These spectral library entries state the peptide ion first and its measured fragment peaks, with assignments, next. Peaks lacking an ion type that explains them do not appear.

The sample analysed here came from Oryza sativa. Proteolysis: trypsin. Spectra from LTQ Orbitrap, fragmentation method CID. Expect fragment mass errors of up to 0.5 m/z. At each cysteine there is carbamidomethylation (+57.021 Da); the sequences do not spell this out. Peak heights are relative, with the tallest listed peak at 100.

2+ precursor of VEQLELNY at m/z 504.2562
182.2 17 y(1)
278.0 5 y(2)-H2O
296.2 48 y(2)
339.0 5 b(3)-H2O
409.3 45 y(3)
452.2 6 b(4)-H2O
470.3 27 b(4)
538.1 20 y(4)
582.3 3 b(5)-NH3
599.1 100 b(5)
651.2 6 y(5)
712.1 71 b(6)
826.2 42 b(7)
827.3 15 b(7) M+1
Estimated confidence: very high

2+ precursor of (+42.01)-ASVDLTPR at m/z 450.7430
272.2 37 y(2) or a(3)
282.0 8 b(3)-H2O
300.0 10 b(3)
373.2 38 y(3)
394.2 13 y(7)^2+
414.9 11 b(4)
441.8 100 precursor-H2O^2+
486.2 12 y(4)
528.0 28 b(5)
583.3 2 y(5)-H2O
601.3 50 y(5)
629.2 32 b(6)
700.4 4 y(6)
Estimated confidence: very high

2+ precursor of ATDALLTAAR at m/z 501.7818
175.3 4 y(1)
246.4 24 y(2)
270.2 3 b(3)-H2O
288.0 4 b(3)
317.2 33 y(3)
331.2 3 a(4)
359.1 20 b(4)
418.3 96 y(4)
419.2 2 y(4) M+1
444.2 9 a(5)
454.1 12 b(5)-H2O
466.4 2 y(9)^2+
472.2 42 b(5)
492.8 76 precursor-H2O^2+
531.4 100 y(5)
567.3 14 b(6)-H2O
585.1 65 b(6)
586.0 2 b(6) M+1
626.4 3 y(6)-H2O
644.4 45 y(6)
645.5 2 y(6) M+1
668.2 19 b(7)-H2O
686.1 33 b(7)
715.5 8 y(7)
757.2 22 b(8)
828.2 9 b(9)
830.4 39 y(8)
Estimated confidence: very high